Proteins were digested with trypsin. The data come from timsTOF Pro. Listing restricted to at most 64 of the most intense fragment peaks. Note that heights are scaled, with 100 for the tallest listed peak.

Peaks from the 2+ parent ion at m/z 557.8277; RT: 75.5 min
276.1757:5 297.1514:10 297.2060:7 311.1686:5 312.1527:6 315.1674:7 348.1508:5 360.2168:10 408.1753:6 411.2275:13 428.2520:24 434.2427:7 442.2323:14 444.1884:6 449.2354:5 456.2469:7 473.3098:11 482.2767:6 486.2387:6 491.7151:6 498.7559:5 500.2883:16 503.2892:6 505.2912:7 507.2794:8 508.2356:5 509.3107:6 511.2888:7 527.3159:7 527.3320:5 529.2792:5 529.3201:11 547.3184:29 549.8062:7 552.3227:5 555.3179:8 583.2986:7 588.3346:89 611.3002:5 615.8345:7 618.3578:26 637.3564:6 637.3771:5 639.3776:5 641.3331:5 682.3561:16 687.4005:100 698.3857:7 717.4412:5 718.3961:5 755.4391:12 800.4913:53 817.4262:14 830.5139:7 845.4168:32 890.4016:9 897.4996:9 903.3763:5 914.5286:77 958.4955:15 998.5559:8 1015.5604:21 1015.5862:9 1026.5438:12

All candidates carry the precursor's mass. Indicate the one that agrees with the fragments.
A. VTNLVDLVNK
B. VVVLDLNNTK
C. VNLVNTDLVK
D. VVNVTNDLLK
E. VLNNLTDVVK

A, peptide VTNLVDLVNK.

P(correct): 0.99
Marked peaks: 297.1514 is b3-H2O | 315.1674 is b3 | 411.2275 is b4-NH3 | 428.2520 is b4 | 442.2323 is NLVD internal | 473.3098 is y4 | 509.3107 is b5-H2O | 527.3159 is b5 | 588.3346 is y5 | 687.4005 is y6 | 755.4391 is b7 | 800.4913 is y7 | 897.4996 is y8-NH3 | 914.5286 is y8 | 998.5559 is y9-NH3 | 1015.5862 is y9